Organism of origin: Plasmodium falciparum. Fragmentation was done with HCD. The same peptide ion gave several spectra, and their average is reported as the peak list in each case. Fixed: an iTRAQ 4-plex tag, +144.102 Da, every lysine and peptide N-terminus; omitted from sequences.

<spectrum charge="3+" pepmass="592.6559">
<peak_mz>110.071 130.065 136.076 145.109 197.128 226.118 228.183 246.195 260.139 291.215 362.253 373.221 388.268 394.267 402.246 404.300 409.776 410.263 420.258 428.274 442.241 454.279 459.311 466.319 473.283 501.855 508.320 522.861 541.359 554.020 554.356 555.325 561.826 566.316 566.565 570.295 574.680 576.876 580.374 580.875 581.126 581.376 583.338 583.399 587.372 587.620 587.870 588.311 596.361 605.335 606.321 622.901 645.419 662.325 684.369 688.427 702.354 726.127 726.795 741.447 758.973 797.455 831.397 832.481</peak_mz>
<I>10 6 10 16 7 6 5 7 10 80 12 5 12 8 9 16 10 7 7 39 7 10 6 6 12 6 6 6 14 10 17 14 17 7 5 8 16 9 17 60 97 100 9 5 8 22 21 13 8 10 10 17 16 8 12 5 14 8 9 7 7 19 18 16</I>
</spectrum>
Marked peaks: 291.215 is y1 +K, 428.274 is y2 +H, 541.359 is y3 +L, 688.427 is y4 +F, 832.481 is y6 +GS, 473.283 is y7^2+ +I, 260.139 is b1 +D, 373.221 is b2 +L, 588.311 is b4 +SQ, 702.354 is b5 +N, 831.397 is b6 +E, 410.263 is y2-H2O, 442.241 is b3-H2O, 570.295 is b4-H2O, 110.071 is immonium H, 145.109 is tag ion
Plausible peptides:
1. DLSQNEIGSFLHK	almost certain
PTMs: only the fixed ones; Intensity explained: 28%; Backbone bonds with an ion: 10 of 12; Order taken from the database: S3-Q4, G8-S9